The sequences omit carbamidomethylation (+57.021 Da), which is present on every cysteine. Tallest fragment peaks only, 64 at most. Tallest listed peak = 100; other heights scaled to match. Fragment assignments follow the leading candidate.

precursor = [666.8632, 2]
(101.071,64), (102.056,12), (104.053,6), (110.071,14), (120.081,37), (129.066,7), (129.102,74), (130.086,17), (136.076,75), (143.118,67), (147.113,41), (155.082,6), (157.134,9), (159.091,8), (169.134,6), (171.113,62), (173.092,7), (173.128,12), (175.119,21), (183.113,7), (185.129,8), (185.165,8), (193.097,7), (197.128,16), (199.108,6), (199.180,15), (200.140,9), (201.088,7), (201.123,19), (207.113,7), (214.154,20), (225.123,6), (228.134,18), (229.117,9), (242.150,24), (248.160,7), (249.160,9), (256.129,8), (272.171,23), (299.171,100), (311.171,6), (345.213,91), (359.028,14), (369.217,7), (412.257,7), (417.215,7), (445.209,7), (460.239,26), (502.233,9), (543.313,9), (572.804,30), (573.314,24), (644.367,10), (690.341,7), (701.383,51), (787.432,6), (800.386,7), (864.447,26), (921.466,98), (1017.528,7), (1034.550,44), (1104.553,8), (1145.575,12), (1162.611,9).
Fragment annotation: [(147.113, "y1"), (248.160, "y2"), (345.213, "y3"), (460.239, "y4"), (644.367, "y6"), (701.383, "y7"), (864.447, "y8"), (921.466, "y9"), (1034.550, "y10"), (1162.611, "y11"), (171.113, "b2"), (299.171, "b3"), (412.257, "b4"), (129.102, "y1-H2O"), (130.086, "y1-NH3"), (1017.528, "y10-NH3"), (1145.575, "y11-NH3"), (572.804, "y11-H2O++"), (143.118, "a2"), (129.066, "internal-GA"), (157.134, "internal-AI-CO"), (185.129, "internal-AI"), (199.108, "internal-PT"), (200.140, "internal-VQ-CO"), (201.123, "internal-ID-CO"), (214.154, "internal-QL-CO"), (228.134, "internal-VQ"), (229.117, "internal-ID"), (242.150, "internal-QL"), (101.071, "imm(Q)"), (136.076, "imm(Y)")]
Proposed sequence: AVQLGYGAIDPTK
Estimated confidence: high
Alternative assignments: none in contention
Mods: none
Formula: C60H97N15O19
Calculated mass: 1331.7085 Da
Precursor mass error: +2.5 ppm
Bonds covered: 10 of 12
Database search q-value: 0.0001
Neutral mass: 1331.712 Da

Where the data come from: Protease used: trypsin.